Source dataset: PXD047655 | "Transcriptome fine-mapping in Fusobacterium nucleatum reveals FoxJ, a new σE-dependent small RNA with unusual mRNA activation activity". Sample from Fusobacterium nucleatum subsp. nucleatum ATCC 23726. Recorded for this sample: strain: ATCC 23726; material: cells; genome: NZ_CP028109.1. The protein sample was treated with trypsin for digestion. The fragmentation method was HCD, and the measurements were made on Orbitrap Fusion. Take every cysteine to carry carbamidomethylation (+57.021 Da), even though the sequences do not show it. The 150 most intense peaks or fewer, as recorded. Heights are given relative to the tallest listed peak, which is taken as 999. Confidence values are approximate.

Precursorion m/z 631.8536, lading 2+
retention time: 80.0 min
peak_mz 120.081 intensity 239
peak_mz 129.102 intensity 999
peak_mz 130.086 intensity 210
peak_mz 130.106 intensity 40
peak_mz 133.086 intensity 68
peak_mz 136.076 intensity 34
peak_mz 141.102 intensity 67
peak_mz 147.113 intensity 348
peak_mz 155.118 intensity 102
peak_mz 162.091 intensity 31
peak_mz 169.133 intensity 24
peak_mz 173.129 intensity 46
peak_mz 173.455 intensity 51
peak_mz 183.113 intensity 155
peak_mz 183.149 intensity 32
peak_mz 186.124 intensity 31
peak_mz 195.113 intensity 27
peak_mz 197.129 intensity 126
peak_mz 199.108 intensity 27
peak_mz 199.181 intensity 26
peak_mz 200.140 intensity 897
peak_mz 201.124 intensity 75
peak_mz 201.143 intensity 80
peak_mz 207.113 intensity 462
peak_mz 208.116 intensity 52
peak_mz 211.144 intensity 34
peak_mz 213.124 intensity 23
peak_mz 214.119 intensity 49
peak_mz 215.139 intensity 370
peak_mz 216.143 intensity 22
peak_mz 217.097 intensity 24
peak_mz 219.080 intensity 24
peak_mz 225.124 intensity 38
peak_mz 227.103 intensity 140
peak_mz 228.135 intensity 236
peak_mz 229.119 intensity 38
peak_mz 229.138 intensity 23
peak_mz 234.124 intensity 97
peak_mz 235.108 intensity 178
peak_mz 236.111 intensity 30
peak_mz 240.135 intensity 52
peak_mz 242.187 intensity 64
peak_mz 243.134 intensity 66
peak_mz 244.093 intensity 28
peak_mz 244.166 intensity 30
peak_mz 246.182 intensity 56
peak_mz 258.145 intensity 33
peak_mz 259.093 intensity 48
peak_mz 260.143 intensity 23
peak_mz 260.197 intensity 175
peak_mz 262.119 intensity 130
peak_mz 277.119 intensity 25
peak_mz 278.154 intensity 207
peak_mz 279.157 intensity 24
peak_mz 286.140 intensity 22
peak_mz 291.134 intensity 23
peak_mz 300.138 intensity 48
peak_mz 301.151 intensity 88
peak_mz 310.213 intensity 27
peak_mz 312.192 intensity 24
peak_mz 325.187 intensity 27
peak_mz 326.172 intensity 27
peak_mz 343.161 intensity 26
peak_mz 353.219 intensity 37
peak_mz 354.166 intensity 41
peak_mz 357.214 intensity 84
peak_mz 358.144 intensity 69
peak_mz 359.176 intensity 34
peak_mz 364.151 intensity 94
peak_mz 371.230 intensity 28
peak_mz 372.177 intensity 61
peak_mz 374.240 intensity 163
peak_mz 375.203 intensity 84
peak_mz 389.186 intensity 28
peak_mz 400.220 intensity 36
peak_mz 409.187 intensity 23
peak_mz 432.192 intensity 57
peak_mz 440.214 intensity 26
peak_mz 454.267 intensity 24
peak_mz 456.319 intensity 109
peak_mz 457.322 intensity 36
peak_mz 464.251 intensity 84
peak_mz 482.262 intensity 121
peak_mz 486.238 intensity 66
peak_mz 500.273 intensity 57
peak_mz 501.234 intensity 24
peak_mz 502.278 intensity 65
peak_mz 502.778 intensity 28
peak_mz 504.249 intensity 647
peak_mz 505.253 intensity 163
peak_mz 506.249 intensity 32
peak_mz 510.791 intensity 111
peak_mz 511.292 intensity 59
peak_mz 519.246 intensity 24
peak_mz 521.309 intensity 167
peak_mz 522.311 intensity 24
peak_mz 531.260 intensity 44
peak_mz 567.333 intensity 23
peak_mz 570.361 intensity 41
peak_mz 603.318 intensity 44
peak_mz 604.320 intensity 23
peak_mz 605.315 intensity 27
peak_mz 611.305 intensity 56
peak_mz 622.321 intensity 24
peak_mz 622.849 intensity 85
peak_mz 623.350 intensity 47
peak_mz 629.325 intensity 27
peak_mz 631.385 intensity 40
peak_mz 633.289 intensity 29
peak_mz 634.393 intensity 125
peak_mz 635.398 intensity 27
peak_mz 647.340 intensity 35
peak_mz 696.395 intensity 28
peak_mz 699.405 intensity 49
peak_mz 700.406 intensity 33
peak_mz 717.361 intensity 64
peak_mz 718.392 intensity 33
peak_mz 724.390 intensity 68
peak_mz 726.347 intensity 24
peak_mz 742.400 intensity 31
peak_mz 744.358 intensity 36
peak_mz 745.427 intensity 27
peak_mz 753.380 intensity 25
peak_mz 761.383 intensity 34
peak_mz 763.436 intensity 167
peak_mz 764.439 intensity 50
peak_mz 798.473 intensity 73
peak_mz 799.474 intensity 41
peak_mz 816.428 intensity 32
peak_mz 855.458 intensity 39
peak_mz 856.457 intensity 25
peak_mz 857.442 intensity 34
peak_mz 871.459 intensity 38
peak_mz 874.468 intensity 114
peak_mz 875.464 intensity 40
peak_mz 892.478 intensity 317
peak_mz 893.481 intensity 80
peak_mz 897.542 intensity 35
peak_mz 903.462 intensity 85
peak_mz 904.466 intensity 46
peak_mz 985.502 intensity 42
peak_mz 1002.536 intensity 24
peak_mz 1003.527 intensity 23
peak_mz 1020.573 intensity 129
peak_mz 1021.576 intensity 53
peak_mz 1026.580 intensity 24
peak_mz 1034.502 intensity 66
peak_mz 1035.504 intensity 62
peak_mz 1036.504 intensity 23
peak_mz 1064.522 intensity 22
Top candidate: ELKEELFNLK
Estimated confidence: almost certain, 99%
PTMs: none; Molecular formula: C58H95N13O18; Theoretical neutral mass: 1261.6918 Da; Mass error: +0.7 ppm; Matched intensity: 49%; Bonds covered: 9 of 9; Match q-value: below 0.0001; From protein: Large ribosomal subunit protein uL29 (rpmC, Q8RIG3); Residues: 20-29; Taxon: Fusobacterium nucleatum; Precursor neutral mass: 1261.693 Da
Labelled peaks: y1-18 = 129.102 | internal-ELFN = 504.249 | a2 = 215.139 | y1 = 147.113 | y7 = 892.478 | imm. F = 120.081 | y1-17 = 130.086 | y2 = 260.197 | y6 = 763.436 | y4 = 521.309 | y3 = 374.240 | internal-ELFN+i = 505.253 | y8 = 1020.573 | y5 = 634.393 | b4-18 = 482.262 | y7-18 = 874.468 | y8^2 = 510.791 | p-18^2 = 622.849 | internal-LFN = 375.203 | y3-17 = 357.214 | y7+i = 893.481 | b6-18 = 724.390 | b2 = 243.134 | y8-17^2 = 502.278 | y2-18 = 242.187 | internal-EEL = 372.177 | y8^2+i = 511.292 | b4 = 500.273 | b5-18 = 611.305 | y8+i = 1021.576 | y6+i = 764.439 | p-18^2+i = 623.350 | b8-18 = 985.502 | internal-EEL-18 = 354.166 | y7-18+i = 875.464 | y1-18+i = 130.106 | b2-18 = 225.124 | b7-18 = 871.459 | b3-18 = 353.219 | b6 = 742.400 | y8-17^2+i = 502.778 | b3 = 371.230 | y5+i = 635.398 | y6-18 = 745.427 | y4+i = 522.311 | internal-EELF = 519.246 | y9^2 = 567.333 | a2+i = 216.143